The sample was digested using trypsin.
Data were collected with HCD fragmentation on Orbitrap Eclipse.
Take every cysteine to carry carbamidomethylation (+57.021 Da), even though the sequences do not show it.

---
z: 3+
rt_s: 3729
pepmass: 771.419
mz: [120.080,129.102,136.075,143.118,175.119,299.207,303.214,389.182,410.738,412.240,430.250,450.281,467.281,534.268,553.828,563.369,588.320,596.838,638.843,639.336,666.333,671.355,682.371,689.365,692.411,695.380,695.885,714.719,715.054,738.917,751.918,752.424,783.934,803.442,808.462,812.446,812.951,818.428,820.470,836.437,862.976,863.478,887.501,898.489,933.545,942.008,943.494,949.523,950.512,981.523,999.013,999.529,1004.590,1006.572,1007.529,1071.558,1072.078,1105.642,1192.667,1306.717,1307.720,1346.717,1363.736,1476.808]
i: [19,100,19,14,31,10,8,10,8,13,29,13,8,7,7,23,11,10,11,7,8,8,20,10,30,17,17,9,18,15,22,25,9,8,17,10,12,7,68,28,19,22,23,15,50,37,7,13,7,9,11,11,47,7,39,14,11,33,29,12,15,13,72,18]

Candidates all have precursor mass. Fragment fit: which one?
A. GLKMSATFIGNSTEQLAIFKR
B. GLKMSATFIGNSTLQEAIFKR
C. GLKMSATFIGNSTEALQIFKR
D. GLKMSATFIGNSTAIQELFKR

(D)

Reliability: 0.98
Assignments:
imm. F: 120.080
a2: 143.118
y1: 175.119
b3: 299.207
y2: 303.214
y6^2: 410.738
b4-H2O: 412.240
b4: 430.250
y3: 450.281
y7^2: 467.281
y4: 563.369
b6: 588.320
y10^2: 596.838
b7-H2O: 671.355
y12^2: 682.371
b7: 689.365
y5: 692.411
y19^3: 714.719
y19^3 iso1: 715.054
y13^2: 738.917
y6-NH3: 803.442
y14^2: 812.446
y14^2 iso1: 812.951
b8-H2O: 818.428
y6: 820.470
b8: 836.437
y15^2: 862.976
y15^2 iso1: 863.478
y16^2: 898.489
y7: 933.545
y17^2: 942.008
b9: 949.523
y18-NH3^2: 999.013
y8: 1004.590
y18^2: 1007.529
y9: 1105.642
y10: 1192.667
y11: 1306.717
y11 iso1: 1307.720
y12-NH3: 1346.717
y12: 1363.736
y13: 1476.808